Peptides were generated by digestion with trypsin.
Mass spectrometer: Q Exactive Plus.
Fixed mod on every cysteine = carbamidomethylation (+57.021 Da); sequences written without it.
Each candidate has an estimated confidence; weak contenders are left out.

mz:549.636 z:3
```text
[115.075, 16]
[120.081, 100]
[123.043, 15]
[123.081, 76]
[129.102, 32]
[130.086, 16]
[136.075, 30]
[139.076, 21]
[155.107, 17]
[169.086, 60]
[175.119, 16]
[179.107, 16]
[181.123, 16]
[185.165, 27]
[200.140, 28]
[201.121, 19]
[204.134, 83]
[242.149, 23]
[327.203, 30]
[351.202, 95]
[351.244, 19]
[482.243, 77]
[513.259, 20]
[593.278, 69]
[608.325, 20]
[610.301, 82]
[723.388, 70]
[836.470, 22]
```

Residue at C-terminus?
Lysine [K].

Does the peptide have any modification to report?
Modifications to report: none.

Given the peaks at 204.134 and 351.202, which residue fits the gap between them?
The match is phenylalanine (F): gap 147.068, residue mass 147.068.

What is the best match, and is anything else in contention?
1. VLNLNAGEILQMFGK, high

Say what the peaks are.
204.134 (y2); 351.202 (y3); 482.243 (y4); 610.301 (y5); 723.388 (y6); 836.470 (y7); 327.203 (b3); 129.102 (y1-18); 130.086 (y1-17); 593.278 (y5-17); 185.165 (a2); 242.149 (LQ internal); 120.081 (immonium F)

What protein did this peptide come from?
Guanylate cyclase soluble subunit beta-1 (Gucy1b1, O54865), residues 58 to 72.

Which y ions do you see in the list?
y2, y3, y4, y5, y6 and y7.